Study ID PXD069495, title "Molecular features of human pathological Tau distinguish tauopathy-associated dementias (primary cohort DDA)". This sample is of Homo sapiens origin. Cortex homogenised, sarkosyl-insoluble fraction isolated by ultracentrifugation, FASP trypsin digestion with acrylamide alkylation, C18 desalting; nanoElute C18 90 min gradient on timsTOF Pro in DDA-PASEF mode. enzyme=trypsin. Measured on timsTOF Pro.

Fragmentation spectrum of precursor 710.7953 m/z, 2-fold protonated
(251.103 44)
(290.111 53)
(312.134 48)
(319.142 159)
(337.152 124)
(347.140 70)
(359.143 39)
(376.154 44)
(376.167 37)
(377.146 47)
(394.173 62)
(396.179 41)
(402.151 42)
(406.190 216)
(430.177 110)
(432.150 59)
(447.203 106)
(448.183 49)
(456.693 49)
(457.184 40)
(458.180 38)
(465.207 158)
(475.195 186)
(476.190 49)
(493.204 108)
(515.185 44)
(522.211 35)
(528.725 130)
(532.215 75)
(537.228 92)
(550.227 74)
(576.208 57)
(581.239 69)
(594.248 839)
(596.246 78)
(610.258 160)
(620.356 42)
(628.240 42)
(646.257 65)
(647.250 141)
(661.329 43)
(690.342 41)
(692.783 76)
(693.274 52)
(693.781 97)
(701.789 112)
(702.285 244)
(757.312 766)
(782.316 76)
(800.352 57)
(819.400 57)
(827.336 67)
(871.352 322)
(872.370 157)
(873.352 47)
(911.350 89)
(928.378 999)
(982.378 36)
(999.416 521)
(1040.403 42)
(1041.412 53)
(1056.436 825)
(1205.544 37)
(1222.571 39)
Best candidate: GGSYGAGNYGMC(+71.04)GR
Posterior probability: 99%
Formula: C57H85N19O20S2
Calculated monoisotopic mass: 1419.5660 Da
Precursor mass error: +7.1 ppm
Share of listed intensity explained: 72%
Bond coverage: 9 of 13
From protein: Methylcrotonoyl-CoA carboxylase beta chain, mitochondrial (MCCC2, Q9HCC0)
Protein positions: 442-455
Precursor neutral mass: 1419.576 Da
Cleavage: one end was not made by the enzyme
Assignments:
- y8, 928.378
- y5, 594.248
- y10, 1056.436
- y6, 757.312
- y9, 999.416
- y7, 871.352
- parent-NH3++, 702.285
- y3, 406.190
- b6-H2O, 475.195
- y11++, 610.258
- a6, 465.207
- b8-NH3, 647.250
- y10++, 528.725
- parent-H2O++, 701.789
- b6, 493.204
- y4, 537.228
- y8-NH3, 911.350
- b7-H2O, 532.215
- b7, 550.227
- b4-H2O, 347.140
- b9, 827.336
- b8-H2O, 646.257
- internal-SY, 251.103